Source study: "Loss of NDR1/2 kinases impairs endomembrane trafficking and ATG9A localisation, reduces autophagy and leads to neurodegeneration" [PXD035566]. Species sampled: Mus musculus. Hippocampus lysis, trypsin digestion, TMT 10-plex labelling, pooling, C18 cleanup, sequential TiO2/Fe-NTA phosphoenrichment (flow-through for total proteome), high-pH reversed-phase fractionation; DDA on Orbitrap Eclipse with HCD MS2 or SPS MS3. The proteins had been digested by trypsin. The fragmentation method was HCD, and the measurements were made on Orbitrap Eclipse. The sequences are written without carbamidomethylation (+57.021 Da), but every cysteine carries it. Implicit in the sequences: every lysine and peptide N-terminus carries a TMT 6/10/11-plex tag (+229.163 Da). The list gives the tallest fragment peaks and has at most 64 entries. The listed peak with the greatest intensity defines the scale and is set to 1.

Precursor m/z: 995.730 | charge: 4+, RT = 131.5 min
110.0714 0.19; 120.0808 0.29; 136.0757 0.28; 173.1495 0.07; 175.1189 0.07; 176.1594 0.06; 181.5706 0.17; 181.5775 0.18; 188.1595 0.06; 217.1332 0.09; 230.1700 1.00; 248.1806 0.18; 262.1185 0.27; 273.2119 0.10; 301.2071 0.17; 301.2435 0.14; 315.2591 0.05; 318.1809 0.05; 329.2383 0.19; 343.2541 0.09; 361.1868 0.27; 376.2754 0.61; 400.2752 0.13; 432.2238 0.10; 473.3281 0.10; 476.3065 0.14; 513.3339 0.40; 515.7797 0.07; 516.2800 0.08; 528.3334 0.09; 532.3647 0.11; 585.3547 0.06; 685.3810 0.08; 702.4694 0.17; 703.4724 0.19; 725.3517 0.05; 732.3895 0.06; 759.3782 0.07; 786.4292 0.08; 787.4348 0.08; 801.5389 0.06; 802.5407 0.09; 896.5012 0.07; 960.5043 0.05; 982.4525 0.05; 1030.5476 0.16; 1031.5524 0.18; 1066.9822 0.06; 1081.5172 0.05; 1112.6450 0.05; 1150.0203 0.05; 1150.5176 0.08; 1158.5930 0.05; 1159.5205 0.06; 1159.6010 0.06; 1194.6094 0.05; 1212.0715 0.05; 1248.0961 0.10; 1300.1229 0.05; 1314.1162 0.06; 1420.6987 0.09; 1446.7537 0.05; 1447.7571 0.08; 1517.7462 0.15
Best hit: AVQGM(+15.99)LDFDYVCSRDEPSVAAMVYPFTGDHK (highly likely)
Formula: C170[13C]8H269N41[15N]2O54S3; Explained intensity: 53%; Backbone bonds with an ion: 11 of 30; From protein: ATP-citrate synthase (Acly, Q91V92); Residues: 498-528; Protein's organism: Mus musculus; Measured neutral mass: 3978.891 Da
Peak assignments: 110.0714: imm(H); 120.0808: imm(F); 136.0757: imm(Y); 230.1700: tag ion; 273.2119: a(1); 301.2071: b(1); 376.2754: y(1); 400.2752: b(2); 513.3339: y(2); 515.7797: y(7)++; 516.2800: y(7)++ iso1; 528.3334: b(3); 585.3547: b(4); 685.3810: y(4); 732.3895: b(5); 786.4292: y(5); 787.4348: y(5) iso1; 896.5012: b(7)-CH4SO; 960.5043: b(7); 1030.5476: y(7); 1031.5524: y(7) iso1; 1150.0203: b(18)-NH3++; 1150.5176: b(18)-NH3++ iso1; 1158.5930: b(9)-CH4SO; 1159.6010: b(9)-CH4SO iso1